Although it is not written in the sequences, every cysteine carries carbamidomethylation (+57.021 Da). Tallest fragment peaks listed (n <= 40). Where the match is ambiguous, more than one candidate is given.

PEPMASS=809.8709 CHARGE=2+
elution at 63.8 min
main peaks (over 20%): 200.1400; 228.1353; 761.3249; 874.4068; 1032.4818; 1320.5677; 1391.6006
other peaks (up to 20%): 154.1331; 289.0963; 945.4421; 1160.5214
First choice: NIACQSALPAEECR
Conf.: 99%
Chemical formula: C64H107N21O24S2; Theoretical neutral mass: 1617.7239 Da; Precursor mass error: +2.1 ppm; Matched intensity: 98%; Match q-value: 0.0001; Observed mass: 1617.727 Da
Peak assignments:
  200.1400 a2+
  228.1353 b2+
  289.0963 int. CQ
  761.3249 y6+
  874.4068 y7+
  945.4421 y8+
  1032.4818 y9+
  1160.5214 y10+
  1320.5677 y11+
  1391.6006 y12+

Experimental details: Cleavage enzyme: trypsin. These spectra were measured on Q Exactive.